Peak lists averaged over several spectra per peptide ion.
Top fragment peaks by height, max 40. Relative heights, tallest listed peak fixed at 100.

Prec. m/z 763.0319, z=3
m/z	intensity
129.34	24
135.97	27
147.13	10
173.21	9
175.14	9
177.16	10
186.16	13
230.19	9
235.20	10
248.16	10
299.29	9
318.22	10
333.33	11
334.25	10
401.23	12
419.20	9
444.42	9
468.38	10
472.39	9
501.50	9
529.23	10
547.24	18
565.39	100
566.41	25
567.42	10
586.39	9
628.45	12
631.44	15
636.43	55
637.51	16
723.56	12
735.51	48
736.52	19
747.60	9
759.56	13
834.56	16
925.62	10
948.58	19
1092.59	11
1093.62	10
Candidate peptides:
1. GFQQGLYMGN[+0.9840]GGGANVVAPGYTK (confidence 0.95)
PTMs: deamidation on N10
Chemical formula: C101H151N27O32S
Calculated mass: 2286.0739 Da
Cleavages seen: 12 of 22
Order taken from the database: G1-Q3, Q4-L6, G9-A14, G20-Y21
Labelled peaks:
- 147.13: y1
- 248.16: y2
- 468.38: y4
- 565.39: y5
- 636.43: y6
- 735.51: y7
- 834.56: y8
- 948.58: y9
- 747.60: y16(2+)
- 333.33: b3
- 631.44: b6
- 925.62: b8
- 230.19: y2-H2O
- 177.16: a2
- 566.41: y5 iso1
- 637.51: y6 iso1
- 736.52: y7 iso1

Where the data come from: The origin of the sample is Zea mays. Fragmentation: HCD. Fragment m/z values are accurate only to about 0.5.